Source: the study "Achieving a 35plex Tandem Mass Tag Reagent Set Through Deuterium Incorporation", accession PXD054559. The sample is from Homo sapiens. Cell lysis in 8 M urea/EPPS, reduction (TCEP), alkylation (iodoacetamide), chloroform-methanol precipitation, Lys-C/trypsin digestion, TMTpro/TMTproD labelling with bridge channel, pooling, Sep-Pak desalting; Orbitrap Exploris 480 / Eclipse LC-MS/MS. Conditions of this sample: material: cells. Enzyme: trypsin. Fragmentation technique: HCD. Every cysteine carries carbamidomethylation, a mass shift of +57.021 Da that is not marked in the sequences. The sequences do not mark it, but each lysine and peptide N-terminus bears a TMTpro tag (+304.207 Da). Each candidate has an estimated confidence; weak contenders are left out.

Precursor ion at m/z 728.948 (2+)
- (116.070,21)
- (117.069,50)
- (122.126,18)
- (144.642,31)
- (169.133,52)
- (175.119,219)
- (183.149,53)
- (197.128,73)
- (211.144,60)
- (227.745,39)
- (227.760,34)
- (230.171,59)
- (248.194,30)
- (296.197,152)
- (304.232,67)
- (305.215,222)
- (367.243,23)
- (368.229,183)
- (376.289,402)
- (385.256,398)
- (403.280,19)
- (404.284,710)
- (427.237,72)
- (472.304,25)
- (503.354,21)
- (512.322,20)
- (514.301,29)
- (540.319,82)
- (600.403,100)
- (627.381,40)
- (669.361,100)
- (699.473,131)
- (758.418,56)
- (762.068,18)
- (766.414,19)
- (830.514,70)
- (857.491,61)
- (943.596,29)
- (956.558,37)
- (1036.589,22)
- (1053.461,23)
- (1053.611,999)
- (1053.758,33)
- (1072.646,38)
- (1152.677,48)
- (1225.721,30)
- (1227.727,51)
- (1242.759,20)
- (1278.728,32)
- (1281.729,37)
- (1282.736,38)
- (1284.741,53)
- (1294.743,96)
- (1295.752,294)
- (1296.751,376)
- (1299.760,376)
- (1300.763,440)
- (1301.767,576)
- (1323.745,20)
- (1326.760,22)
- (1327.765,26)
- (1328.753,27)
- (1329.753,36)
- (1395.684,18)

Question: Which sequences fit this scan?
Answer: VPVVMLEPIR (99%)

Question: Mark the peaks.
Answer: 169.133 (PV-CO internal), 175.119 (y1), 183.149 (PI-CO internal), 197.128 (PV internal), 211.144 (PI internal), 296.197 (PVV internal), 305.215 (intact tag), 367.243 (y3-H2O), 368.229 (y3-NH3), 376.289 (a1), 385.256 (y3), 404.284 (b1), 427.237 (PVVM internal), 514.301 (y4), 540.319 (PVVML internal), 600.403 (b3), 627.381 (y5), 669.361 (PVVMLE internal), 699.473 (b4), 758.418 (y6), 830.514 (b5), 857.491 (y7), 943.596 (b6), 956.558 (y8), 1036.589 (y9-NH3), 1053.611 (y9), 1072.646 (b7)

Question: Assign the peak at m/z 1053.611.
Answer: The peak at m/z 1053.611 comes from y9, that is, the last 9 residues (PVVMLEPIR), charge 1+.

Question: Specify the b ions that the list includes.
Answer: b1, b3, b4, b5, b6 and b7.

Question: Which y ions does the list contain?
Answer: y1, y3, y4, y5, y6, y7, y8 and y9.